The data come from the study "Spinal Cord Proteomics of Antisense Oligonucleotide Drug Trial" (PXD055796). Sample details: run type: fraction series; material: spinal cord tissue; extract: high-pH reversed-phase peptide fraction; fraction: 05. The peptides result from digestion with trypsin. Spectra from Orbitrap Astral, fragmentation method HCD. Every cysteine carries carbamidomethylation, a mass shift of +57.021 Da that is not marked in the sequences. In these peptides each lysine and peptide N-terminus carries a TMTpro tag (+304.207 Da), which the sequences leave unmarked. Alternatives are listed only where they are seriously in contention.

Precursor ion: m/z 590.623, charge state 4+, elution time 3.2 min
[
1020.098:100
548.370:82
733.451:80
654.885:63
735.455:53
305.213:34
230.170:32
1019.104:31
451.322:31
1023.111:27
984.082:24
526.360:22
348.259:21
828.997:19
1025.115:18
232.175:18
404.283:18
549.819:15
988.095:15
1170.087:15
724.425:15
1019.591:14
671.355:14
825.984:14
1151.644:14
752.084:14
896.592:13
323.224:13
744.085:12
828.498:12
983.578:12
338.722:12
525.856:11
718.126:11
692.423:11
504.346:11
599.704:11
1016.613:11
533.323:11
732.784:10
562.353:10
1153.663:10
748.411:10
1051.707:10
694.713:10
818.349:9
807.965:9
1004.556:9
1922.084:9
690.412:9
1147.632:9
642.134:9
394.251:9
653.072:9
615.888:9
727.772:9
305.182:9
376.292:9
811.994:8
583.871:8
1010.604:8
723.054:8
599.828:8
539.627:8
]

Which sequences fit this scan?
VEVKEDAKPK
Probability: 99%

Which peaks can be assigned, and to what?
548.370,y2
654.885,b6^2+
305.213,tag ion
451.322,y1
526.360,y4^2+
404.283,b1
533.323,b2
748.411,int(KEDA)
1051.707,y4
690.412,b7^2+
376.292,a1
583.871,y5^2+

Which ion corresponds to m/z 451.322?
At m/z 451.322: y1, corresponding to the last residue (K), charge 1+.